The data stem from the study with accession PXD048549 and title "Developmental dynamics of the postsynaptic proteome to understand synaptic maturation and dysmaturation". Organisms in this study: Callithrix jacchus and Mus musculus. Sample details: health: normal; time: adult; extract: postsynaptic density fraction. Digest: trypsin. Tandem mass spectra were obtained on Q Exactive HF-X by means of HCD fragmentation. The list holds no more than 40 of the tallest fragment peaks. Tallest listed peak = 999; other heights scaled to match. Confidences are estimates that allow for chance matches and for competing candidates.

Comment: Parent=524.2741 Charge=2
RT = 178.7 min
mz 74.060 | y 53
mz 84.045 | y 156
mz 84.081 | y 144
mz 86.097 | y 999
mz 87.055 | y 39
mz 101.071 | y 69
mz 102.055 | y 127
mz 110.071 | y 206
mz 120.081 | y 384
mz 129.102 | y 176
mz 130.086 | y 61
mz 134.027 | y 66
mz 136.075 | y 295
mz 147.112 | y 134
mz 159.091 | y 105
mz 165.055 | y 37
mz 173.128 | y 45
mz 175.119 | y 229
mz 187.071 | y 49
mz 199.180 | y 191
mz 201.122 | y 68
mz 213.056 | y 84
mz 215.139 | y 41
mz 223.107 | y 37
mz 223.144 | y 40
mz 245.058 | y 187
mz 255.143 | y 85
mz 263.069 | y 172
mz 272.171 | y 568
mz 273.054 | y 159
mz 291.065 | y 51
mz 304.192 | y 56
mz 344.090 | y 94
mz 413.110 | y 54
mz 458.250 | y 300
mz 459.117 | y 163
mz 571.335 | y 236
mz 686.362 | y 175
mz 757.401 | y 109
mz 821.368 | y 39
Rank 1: ILDDIC(+58.01)VAK - 90%
Calculated monoisotopic mass: 1046.5318 Da; Explained intensity: 29%; Bonds covered: 2 of 8; Residues whose order the peaks leave open: D3-A8
Ions assigned: 84.081: immonium K-NH3, 86.097: immonium L/I, 129.102: y1-H2O, 130.086: y1-NH3, 147.112: y1, 199.180: a2, 201.122: y2-NH3, 821.368: y7